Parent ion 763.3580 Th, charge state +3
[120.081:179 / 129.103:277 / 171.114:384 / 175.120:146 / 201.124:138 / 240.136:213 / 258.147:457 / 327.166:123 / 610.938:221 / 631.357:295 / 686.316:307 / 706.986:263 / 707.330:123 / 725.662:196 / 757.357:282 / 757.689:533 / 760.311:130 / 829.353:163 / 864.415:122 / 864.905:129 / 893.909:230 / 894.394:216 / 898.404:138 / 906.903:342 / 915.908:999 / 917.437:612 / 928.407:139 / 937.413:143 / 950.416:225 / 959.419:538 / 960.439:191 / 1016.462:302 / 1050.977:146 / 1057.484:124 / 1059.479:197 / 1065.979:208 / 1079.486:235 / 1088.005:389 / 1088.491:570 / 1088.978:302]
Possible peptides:
  IGSLSPLTGSYAADGNDIANGTR and a calcium ion in place of two protons (+37.947 Da), position not fixed by the fragments | tentative
Peak identities: 915.908 -> y18^2, 959.419 -> y19^2, 757.689 -> p-NH3^3, 258.147 -> b3, 1088.005 -> y22^2, 171.114 -> b2, 906.903 -> y18-H2O^2, 631.357 -> y6, 757.357 -> p-H2O^3, 1079.486 -> y22-NH3^2, 950.416 -> y19-H2O^2, 240.136 -> b3-H2O, 1059.479 -> y21^2, 725.662 -> y22^3, 1050.977 -> y21-NH3^2, 175.120 -> y1, 201.124 -> int. SL, 760.311 -> y15^2

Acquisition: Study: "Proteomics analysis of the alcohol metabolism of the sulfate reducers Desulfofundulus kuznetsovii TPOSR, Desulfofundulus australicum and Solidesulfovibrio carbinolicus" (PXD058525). Sample details: material: cells; genotype: wild type; treatment: electron donor: ethanol; dose: 20 mM; medium: sulfate basal medium with cobalt and vitamin B12; time: mid-exponential phase. The proteins underwent trypsin digestion. Instrument: Orbitrap Exploris 480 (fragmentation by HCD).